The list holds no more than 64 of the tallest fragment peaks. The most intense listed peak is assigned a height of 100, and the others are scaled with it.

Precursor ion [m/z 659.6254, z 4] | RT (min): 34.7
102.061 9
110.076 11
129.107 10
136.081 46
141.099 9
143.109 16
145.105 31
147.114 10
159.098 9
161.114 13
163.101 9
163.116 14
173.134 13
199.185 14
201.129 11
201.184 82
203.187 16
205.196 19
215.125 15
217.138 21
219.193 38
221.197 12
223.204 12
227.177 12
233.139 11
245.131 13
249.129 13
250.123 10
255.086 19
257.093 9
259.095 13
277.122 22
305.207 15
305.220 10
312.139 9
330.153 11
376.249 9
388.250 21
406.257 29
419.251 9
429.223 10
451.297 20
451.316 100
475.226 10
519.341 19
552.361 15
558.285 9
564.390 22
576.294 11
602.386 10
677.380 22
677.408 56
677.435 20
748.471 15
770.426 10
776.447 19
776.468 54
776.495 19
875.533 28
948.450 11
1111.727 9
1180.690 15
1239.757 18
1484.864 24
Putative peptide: [+304.2054]-TITGVVFEPFEEVK[+304.2054]K[+304.2054] [0.50]; [+304.2054]-TLTGVVFEPFEEVK[+304.2054]K[+304.2054] [0.50]
Mass alone cannot separate the I and L versions.
Neutral mass: 2634.472 Da
Marked peaks, taking the likeliest candidate: y1 451.316; y4 1111.727; y7 1484.864; b1 406.257; b2 519.341; b4 677.408; b5 776.468; b6 875.533; b3-H2O 602.386

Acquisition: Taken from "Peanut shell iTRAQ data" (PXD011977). This one is from Arachis hypogaea. Sample conditions: run type: fraction series; material: shell; extract: high-pH reversed-phase peptide fraction; itraq channels: mixed treatment conditions. The enzyme used for digestion was trypsin. Instrument for these spectra: TripleTOF 5600.